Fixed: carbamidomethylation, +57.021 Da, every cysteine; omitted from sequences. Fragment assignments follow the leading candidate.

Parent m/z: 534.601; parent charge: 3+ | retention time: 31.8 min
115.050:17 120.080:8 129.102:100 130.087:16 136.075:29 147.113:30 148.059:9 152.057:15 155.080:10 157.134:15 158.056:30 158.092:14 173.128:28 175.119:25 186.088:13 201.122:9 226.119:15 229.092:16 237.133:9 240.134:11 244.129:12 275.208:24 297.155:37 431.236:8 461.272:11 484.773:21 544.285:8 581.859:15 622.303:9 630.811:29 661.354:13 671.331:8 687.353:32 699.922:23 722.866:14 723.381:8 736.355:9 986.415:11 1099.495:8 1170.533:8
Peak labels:
129.10 → y1-H2O
687.35 → y12(2+)
147.11 → y1
158.06 → b1
630.81 → y11(2+)
275.21 → y2
130.09 → y1-NH3
229.09 → b2
722.87 → y13(2+)
661.35 → y6
461.27 → y4
622.30 → y11-NH3(2+)
Candidates, best first: {"[Carbamyl]-NAIDRAEQAEADKK": 0.50, "[Carbamyl]-NALDRAEQAEADKK": 0.50}
Observed mass: 1600.781 Da

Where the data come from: The sample was obtained from Homo sapiens. The spectra were recorded with HCD fragmentation.